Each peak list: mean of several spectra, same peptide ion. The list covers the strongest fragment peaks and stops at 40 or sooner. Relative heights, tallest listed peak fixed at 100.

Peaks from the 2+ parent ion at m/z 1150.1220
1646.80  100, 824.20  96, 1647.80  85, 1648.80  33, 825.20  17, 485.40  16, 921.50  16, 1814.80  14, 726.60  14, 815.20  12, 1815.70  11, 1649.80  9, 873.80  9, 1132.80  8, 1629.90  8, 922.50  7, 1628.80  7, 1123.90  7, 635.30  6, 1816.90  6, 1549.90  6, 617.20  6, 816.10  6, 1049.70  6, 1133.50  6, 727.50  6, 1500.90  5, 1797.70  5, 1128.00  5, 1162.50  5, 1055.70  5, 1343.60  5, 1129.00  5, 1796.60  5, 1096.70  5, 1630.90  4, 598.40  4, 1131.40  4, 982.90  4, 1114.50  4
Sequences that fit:
* TSFSMVPPLQQELDKLPQLK - good
Elemental formula: C104H171N25O31S
Share of listed intensity explained: 69%
Identified fragments:
1646.80  100 y14, 824.20  96 y14++, 1647.80  85 y14 iso1, 1648.80  33 ?, 825.20  17 ?, 485.40  16 y4, 921.50  16 ?, 1814.80  14 b16, 726.60  14 y6, 815.20  12 y14-H2O++, 1815.70  11 b16 iso1, 1649.80  9 ?, 873.80  9 y15++, 1132.80  8 ?, 1629.90  8 y14-NH3, 922.50  7 ?, 1628.80  7 y14-H2O, 1123.90  7 ?, 635.30  6 b6-H2O, 1816.90  6 ?, 1549.90  6 y13, 617.20  6 ?, 816.10  6 ?, 1049.70  6 ?, 1133.50  6 ?, 727.50  6 y6 iso1, 1500.90  5 ?, 1797.70  5 ?, 1128.00  5 ?, 1162.50  5 ?, 1055.70  5 ?, 1343.60  5 ?, 1129.00  5 ?, 1796.60  5 ?, 1096.70  5 ?, 1630.90  4 y14-NH3 iso1, 598.40  4 y5, 1131.40  4 ?, 982.90  4 y17++, 1114.50  4 ?

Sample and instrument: Taxonomy: Rattus norvegicus. These are CID spectra. The fragment scans are low resolution (about ±0.5 m/z).